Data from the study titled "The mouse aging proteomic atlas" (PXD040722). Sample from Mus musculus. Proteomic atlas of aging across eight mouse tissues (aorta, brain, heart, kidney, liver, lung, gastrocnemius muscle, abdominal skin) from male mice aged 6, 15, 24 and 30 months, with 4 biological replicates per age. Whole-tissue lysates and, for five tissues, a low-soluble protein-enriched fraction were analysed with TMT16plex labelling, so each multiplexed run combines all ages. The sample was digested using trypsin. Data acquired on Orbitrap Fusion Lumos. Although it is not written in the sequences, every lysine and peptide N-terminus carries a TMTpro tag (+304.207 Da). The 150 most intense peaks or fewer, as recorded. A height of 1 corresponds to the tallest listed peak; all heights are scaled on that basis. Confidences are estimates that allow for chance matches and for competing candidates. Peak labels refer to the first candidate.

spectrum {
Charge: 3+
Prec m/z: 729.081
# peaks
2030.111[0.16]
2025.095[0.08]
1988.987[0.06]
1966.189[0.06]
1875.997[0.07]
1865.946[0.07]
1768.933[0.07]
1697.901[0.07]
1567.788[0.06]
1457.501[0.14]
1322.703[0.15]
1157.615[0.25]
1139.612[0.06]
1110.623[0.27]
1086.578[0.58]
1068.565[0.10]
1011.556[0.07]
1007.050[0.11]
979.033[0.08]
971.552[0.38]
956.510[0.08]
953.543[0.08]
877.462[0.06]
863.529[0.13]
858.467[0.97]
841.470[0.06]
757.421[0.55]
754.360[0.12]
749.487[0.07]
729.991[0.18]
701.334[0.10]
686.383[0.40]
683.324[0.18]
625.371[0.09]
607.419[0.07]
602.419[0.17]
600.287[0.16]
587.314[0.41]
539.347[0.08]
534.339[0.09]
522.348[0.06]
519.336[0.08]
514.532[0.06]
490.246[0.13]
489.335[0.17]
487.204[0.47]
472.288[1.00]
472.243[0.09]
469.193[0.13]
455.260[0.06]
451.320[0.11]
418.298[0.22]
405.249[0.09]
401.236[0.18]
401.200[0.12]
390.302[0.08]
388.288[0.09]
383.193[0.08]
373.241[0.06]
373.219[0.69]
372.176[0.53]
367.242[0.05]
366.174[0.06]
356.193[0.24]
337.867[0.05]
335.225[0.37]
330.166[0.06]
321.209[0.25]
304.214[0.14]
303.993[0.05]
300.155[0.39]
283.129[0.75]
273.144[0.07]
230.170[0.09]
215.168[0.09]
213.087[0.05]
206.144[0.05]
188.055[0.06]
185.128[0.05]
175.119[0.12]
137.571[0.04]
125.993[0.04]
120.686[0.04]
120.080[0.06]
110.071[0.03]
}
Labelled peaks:
120.080,imm. F
304.214,y2(2+)
390.302,a1
418.298,b1
451.320,y1
489.335,b2
602.419,b3
607.419,y2
749.487,b4
863.529,b5
1011.556,y5
1110.623,y6
1322.703,y8
Leading candidate: LALFNPDVSW[+15.9949]DRK [uncertain]